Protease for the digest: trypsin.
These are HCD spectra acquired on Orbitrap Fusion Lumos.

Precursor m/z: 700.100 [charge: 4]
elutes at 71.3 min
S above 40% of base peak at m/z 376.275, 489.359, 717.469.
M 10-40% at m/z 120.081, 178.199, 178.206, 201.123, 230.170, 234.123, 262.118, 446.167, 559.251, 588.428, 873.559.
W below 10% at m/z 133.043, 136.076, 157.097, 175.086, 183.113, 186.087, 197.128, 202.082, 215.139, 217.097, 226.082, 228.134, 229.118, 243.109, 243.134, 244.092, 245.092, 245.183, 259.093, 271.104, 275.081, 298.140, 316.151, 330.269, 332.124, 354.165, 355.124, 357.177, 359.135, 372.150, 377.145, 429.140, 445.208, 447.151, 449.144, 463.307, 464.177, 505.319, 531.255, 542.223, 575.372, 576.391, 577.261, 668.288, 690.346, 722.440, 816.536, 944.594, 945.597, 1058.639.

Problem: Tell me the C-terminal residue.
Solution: Lysine, i.e. K.

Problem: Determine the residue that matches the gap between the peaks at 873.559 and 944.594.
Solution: Spacing 71.035 -> alanine (A), residue mass 71.037.

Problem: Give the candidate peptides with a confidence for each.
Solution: NFDSLISSNC[Carbamidomethyl]TEELENAGVEVLK[TMT6plex]
Probability correct: 0.99

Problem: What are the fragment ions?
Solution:
y1: 376.28
y2: 489.36
y2(2+): 245.18
y3: 588.43
y4: 717.47
y5: 816.54
y6: 873.56
y7: 944.59
y8: 1058.64
b2: 262.12
b3: 377.15
b4: 464.18
b5: 577.26
b6: 690.35
b2-17: 245.09
b3-18: 359.14
b4-18: 446.17
b4-17: 447.15
b5-18: 559.25
a2: 234.12
int(GV): 157.10
int(SL-18): 183.11
int(NA): 186.09
int(SL): 201.12
int(SN): 202.08
int(EL-28): 215.14
int(EN-18): 226.08
int(AGV): 228.13
int(VE): 229.12
int(NAG): 243.11
int(EL): 243.13
int(EN): 244.09
int(EE): 259.09
int(NC[Carbamidomethyl]): 275.08
int(DSL-18): 298.14
int(DSL): 316.15
int(LEN): 357.18
int(ENAG): 372.15
int(SSNC[Carbamidomethyl]): 449.14
imm F: 120.08
imm C(cam): 133.04
cleaved tag: 230.17

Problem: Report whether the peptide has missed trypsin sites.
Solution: No.